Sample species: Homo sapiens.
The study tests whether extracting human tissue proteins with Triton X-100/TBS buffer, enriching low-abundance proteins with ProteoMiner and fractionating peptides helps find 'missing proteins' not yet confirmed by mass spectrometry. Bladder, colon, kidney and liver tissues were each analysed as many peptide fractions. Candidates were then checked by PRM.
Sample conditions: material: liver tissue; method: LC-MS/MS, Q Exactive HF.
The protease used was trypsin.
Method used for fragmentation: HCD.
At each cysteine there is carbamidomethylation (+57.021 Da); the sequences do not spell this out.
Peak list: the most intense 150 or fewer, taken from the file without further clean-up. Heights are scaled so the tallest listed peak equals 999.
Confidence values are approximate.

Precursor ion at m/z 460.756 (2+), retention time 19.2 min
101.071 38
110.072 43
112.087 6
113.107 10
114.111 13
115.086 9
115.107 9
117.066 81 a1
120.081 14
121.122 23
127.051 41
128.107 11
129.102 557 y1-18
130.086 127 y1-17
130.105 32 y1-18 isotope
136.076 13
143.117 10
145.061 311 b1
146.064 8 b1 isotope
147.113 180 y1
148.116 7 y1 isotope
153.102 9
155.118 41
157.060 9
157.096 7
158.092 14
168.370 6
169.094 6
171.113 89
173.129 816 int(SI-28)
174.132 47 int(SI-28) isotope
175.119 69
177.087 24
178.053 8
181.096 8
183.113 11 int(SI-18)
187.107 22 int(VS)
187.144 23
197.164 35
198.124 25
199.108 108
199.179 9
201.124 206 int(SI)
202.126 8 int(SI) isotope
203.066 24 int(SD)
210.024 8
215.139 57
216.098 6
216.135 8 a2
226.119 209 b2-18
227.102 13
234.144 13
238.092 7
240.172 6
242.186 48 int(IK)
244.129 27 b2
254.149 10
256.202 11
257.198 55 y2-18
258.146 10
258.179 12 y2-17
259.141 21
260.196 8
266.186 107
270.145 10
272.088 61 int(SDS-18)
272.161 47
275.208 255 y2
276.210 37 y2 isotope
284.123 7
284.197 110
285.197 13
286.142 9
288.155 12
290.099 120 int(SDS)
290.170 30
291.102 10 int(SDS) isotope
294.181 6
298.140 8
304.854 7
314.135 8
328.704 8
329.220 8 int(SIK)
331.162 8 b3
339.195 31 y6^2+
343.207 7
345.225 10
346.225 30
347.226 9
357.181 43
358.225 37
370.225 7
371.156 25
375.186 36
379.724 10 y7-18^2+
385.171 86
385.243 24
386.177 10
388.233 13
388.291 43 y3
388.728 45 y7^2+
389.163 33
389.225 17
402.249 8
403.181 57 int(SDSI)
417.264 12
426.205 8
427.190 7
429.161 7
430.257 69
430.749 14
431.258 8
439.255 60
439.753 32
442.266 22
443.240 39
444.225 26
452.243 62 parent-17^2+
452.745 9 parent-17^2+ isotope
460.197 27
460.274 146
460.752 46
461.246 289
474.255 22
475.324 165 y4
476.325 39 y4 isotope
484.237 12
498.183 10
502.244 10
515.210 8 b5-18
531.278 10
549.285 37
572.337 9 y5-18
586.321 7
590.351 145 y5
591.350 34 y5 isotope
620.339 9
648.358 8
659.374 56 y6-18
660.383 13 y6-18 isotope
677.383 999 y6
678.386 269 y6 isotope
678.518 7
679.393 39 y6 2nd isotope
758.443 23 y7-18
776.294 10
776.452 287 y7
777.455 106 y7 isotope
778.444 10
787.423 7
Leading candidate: [Carbamyl]-TVSDSIKK
Certainty: 0.99
Mods: carbamylation on the N-terminus; Formula: C38H69N11O15; Monoisotopic mass: 919.4975 Da; Explained intensity: 68%; Bond coverage: 7 of 7; Protein match: Talin-1 (TLN1, Q9Y490); Residues: 1639-1646; Neutral mass: 919.497 Da